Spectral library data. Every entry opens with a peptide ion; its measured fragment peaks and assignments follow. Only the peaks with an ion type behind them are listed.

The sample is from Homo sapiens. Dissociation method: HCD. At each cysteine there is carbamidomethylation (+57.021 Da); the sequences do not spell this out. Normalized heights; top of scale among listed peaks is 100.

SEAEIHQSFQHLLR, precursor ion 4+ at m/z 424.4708
• 101.071 — 14 imm. Q
• 102.055 — 27 imm. E
• 110.072 — 99 imm. H
• 120.081 — 100 imm. F
• 173.092 — 22 internal-EA-CO
• 175.119 — 53 y1
• 189.087 — 67 a2
• 201.087 — 21 internal-EA
• 217.082 — 25 b2
• 251.150 — 16 internal-IH
• 266.125 — 11 internal-HQ
• 269.676 — 15 y4++
• 288.203 — 26 y2
• 389.212 — 27 y9+++
• 401.287 — 33 y3
• 426.906 — 10 y10+++
• 493.600 — 15 y12+++
• 505.781 — 12 y8-H2O++
• 506.272 — 17 y8-NH3++
• 514.785 — 10 y8++
• 538.346 — 33 y4
• 583.315 — 35 y9++
• 666.405 — 12 y5
• 900.506 — 19 y7
• 1028.565 — 15 y8
Chance of being right: 99%

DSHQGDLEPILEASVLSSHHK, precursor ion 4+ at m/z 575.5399
• 110.072 — 22 imm. H
• 129.103 — 10 y1-H2O
• 130.087 — 6 y1-NH3
• 147.113 — 8 y1
• 183.150 — 57 internal-PI-CO
• 211.145 — 34 internal-PI
• 215.139 — 10 internal-LE-CO
• 227.176 — 6 internal-IL
• 243.135 — 22 internal-LE
• 266.161 — 6 y2-H2O
• 284.171 — 11 y2
• 320.622 — 9 b6++
• 324.229 — 6 internal-PIL
• 340.125 — 8 b3
• 354.695 — 5 y6++
• 441.685 — 8 b8++
• 453.274 — 11 internal-LEPI
• 468.184 — 9 b4
• 473.267 — 60 y13+++
• 483.265 — 28 y9++
• 508.265 — 9 y4
• 539.273 — 8 y10-NH3++
• 547.789 — 9 y10++
• 595.297 — 44 y5
• 604.329 — 50 y11++
• 622.219 — 7 b6-H2O
• 623.213 — 12 b6-NH3
• 640.233 — 73 b6
• 660.867 — 10 y12++
• 661.369 — 11 y12++ iso1
• 708.379 — 34 y6
• 709.396 — 100 y13++
• 753.318 — 65 b7
• 807.448 — 8 y7
• 882.359 — 60 b8
• 894.485 — 27 y8
• 965.516 — 28 y9
• 1094.578 — 23 y10
• 1207.645 — 11 y11
Chance of being right: 99%